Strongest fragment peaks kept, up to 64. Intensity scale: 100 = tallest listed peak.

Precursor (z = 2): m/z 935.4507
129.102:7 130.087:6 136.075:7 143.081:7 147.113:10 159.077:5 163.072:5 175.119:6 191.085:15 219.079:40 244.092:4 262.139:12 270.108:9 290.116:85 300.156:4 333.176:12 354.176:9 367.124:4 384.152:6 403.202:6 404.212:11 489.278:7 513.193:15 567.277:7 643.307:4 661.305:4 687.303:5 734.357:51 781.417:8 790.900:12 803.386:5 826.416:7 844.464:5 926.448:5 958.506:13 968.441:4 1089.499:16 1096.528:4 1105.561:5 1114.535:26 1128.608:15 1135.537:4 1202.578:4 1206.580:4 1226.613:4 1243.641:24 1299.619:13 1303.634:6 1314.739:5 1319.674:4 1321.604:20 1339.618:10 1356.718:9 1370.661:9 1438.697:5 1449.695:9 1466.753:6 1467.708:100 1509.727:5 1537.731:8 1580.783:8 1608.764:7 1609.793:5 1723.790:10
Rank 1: SMALPAGQPVDLTYAADK, carrying a sodium ion in place of a proton (+21.982 Da) at an undetermined site (confidence 0.90)
Marked peaks: y1-H2O (129.102), y1-NH3 (130.087), immonium Y (136.075), internal-AA (143.081), y1 (147.113), a2 (191.085), b2 (219.079), y2 (262.139), b3 (290.116), y3 (333.176), internal-PAGQ (354.176), b4 (403.202), y4 (404.212), y5 (567.277), y14 2+ (734.357), y15 2+ (790.900), y16 2+ (826.416), parent-H2O 2+ (926.448), b11 (1089.499), y10-H2O (1096.528), y10 (1114.535), b12 (1202.578), y12 (1299.619), b13 (1303.634), y13 (1370.661), y14 (1467.708), a15 (1509.727), b15 (1537.731), y15 (1580.783), b16 (1608.764), b17 (1723.790)

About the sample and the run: Material from Segatella baroniae B14 was analysed. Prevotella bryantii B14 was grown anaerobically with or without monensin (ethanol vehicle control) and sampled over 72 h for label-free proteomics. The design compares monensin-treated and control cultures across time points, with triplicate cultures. Sample conditions: strain: B14; material: cells; medium: M2-B. Digestion enzyme: trypsin. The instrument was Q Exactive HF, and the fragmentation method was HCD.